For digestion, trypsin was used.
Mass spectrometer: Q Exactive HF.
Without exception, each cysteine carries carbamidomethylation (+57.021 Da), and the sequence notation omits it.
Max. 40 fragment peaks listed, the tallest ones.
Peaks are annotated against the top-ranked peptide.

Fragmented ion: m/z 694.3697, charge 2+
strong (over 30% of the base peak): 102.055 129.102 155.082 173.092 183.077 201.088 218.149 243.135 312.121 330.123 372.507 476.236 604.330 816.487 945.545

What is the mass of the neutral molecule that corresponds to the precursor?
Neutral mass: 1386.725 Da; formula: (m/z − 1.00728) × 2.

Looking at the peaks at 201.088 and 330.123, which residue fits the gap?
A residue mass of 129.043, that of glutamate (E), matches the observed gap of 129.035.

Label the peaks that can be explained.
y2	218.149
y4	476.236
y5	604.330
y7	816.487
b2	201.088
b3	330.123
y1-H2O	129.102
b2-H2O	183.077
b3-H2O	312.121
a1	102.055
a2	173.092
EL internal	243.135

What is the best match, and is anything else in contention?
EAELELVKEEAK
Conf.: near certain

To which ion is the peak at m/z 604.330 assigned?
The m/z 604.330 peak is y5, meaning the last 5 residues (KEEAK), charge 1+.